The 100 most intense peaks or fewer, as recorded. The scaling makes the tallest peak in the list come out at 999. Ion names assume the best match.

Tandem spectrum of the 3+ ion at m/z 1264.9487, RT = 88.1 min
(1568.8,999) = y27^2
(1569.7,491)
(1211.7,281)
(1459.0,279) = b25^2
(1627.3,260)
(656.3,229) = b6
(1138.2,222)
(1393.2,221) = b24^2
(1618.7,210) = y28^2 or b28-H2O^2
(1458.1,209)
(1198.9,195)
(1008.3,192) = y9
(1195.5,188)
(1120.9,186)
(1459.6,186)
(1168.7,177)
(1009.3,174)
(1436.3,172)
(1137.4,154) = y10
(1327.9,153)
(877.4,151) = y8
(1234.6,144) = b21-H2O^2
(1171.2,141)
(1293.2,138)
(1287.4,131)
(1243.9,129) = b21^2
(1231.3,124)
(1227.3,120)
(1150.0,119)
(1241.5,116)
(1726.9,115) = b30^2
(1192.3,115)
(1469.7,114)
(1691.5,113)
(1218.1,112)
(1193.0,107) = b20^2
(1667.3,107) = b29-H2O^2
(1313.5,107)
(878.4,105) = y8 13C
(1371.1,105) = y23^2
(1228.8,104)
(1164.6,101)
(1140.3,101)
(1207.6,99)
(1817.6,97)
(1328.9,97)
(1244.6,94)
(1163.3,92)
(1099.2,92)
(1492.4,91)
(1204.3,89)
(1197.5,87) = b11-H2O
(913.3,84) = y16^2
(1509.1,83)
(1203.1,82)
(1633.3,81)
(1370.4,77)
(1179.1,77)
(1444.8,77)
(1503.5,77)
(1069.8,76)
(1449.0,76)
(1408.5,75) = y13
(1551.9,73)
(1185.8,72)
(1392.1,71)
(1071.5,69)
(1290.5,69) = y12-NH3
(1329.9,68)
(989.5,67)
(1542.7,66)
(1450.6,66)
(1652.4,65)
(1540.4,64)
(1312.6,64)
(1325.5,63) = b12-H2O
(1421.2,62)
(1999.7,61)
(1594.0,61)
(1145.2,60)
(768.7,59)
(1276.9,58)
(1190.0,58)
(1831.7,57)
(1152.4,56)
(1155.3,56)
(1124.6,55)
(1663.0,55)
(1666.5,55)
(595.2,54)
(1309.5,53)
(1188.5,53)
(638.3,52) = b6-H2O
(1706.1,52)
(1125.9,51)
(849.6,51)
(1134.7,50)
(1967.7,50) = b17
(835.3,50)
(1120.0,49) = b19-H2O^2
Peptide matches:
1) KAEEVVPPAMYQFSQYVC(cam)Q(deam)QTGLEMPQLPTPPK (35%)
2) KAEEVVPPAMYQFSQYVC(cam)QQ(deam)TGLEMPQLPTPPK (25%)
3) KAEEVVPPAMYQFSQ(deam)YVC(cam)QQTGLEMPQLPTPPK (10%)
4) KAEEVVPPAMYQFSQYVC(cam)QQTGLEMPQLPTPPK at M+1 (10%)

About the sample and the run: Proteins were cut into peptides with trypsin. Method used for fragmentation: CID. Fragment m/z values are accurate only to about 0.5.